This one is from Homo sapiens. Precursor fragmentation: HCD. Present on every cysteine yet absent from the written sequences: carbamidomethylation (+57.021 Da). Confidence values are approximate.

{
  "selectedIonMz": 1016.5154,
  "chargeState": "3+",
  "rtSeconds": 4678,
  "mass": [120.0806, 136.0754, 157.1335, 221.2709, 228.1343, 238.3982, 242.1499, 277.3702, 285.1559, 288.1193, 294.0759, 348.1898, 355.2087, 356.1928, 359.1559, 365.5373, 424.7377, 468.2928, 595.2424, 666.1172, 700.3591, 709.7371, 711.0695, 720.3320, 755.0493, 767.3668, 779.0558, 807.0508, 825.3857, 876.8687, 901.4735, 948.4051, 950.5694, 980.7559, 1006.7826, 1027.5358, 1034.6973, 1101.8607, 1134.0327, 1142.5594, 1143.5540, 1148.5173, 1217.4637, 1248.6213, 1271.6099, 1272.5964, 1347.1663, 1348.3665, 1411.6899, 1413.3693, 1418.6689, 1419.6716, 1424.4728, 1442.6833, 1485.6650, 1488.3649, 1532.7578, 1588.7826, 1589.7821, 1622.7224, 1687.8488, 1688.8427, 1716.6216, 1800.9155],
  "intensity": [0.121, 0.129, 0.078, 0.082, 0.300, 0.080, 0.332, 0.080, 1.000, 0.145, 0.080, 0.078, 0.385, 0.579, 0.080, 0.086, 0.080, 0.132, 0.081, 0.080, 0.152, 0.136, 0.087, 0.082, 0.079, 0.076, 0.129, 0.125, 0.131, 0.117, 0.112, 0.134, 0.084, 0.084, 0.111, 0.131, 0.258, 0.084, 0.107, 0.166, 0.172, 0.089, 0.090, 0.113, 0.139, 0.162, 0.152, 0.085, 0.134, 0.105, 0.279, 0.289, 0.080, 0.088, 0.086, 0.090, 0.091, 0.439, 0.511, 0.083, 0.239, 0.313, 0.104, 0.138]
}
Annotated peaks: imm F = 120.0806, imm Y = 136.0754, b2 = 228.1343, internal LQ = 242.1499, b3 = 285.1559, internal EAS = 288.1193, internal AYL = 348.1898, y3 = 355.2087, b4 = 356.1928, internal ASEA = 359.1559, y4 = 468.2928, y9 = 1027.5358, y10 = 1142.5594, y10 isotope = 1143.5540, y11 = 1271.6099, y12 = 1418.6689, y12 isotope = 1419.6716, b27-NH3(2+) = 1442.6833, y14 = 1588.7826, y14 isotope = 1589.7821, y15 = 1687.8488, y15 isotope = 1688.8427, y16 = 1800.9155
Putative peptide: [+43.0058]-AIGALQEASEAYLVGLFEDTNLCAIHAK
Estimated confidence: 90%
Close rivals: none
PTMs: carbamylation on the N-terminus | Molecular formula: C134H211N35O44S | Share of listed intensity explained: 59% | Cleavages seen: 12 of 27 | Protein: Histone H3.3 (H3-3A, P84243) | Location: 89-116 | Residues whose order the peaks leave open: A1-I2, L5-Y12, G15-L16, T20-A24, H26-K28